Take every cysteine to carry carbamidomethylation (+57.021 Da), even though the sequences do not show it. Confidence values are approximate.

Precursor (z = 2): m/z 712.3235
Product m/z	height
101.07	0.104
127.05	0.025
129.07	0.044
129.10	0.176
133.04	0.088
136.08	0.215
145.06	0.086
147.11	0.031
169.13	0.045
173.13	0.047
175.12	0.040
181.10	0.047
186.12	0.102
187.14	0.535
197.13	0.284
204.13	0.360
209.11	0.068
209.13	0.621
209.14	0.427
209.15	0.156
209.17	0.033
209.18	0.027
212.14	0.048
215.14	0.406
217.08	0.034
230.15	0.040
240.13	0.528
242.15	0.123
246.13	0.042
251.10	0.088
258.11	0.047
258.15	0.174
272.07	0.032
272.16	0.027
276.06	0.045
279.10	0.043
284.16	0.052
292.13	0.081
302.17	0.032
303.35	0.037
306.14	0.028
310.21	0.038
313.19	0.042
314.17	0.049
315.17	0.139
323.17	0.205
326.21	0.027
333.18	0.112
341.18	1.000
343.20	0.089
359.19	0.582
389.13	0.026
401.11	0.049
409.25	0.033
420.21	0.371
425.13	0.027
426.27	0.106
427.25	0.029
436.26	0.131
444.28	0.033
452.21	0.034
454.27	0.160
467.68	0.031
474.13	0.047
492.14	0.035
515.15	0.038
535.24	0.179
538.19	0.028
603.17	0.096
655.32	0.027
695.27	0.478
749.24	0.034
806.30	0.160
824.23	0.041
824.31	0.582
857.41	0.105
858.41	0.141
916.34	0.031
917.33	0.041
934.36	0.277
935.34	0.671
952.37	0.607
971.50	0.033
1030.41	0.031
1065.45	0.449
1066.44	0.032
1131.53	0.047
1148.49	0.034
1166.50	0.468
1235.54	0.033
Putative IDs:
1. GSITIQECDSEGK [0.99]
Modified residues: only the fixed ones
Theoretical neutral mass: 1422.6297 Da
Precursor neutral mass: 1422.632 Da
Annotated peaks:
| m/z | ion |
|---|---|
| 101.07 | immonium Q |
| 127.05 | b2-H2O |
| 129.10 | y1-H2O |
| 133.04 | immonium C(cam) |
| 145.06 | b2 |
| 147.11 | y1 |
| 186.12 | y2-H2O |
| 187.14 | IT-CO internal |
| 197.13 | IT-H2O internal |
| 204.13 | y2 |
| 215.14 | IT internal |
| 217.08 | SE internal |
| 230.15 | a3 |
| 240.13 | b3-H2O |
| 242.15 | IQ internal |
| 258.11 | QE internal |
| 258.15 | b3 |
| 276.06 | CD internal |
| 284.16 | SIT-H2O internal |
| 302.17 | SIT internal |
| 315.17 | y3-H2O |
| 333.18 | y3 |
| 341.18 | b4-H2O |
| 343.20 | TIQ internal |
| 359.19 | b4 |
| 389.13 | DSEG internal |
| 420.21 | y4 |
| 454.27 | b5-H2O |
| 467.68 | y8-H2O^2+ |
| 492.14 | ECDS internal |
| 535.24 | y5 |
| 695.27 | y6 |
| 806.30 | y7-H2O |
| 824.31 | y7 |
| 934.36 | y8-H2O |
| 935.34 | y8-NH3 |
| 952.37 | y8 |
| 1065.45 | y9 |
| 1148.49 | y10-H2O |
| 1166.50 | y10 |

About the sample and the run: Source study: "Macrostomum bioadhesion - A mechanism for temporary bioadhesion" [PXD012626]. The sample was taken from Macrostomum lignano. Experimental condition: strain: DV1; material: tail tissue; extract: deglycosylated. Proteins were cut into peptides with trypsin. The fragmentation method was HCD, and the measurements were made on Q Exactive.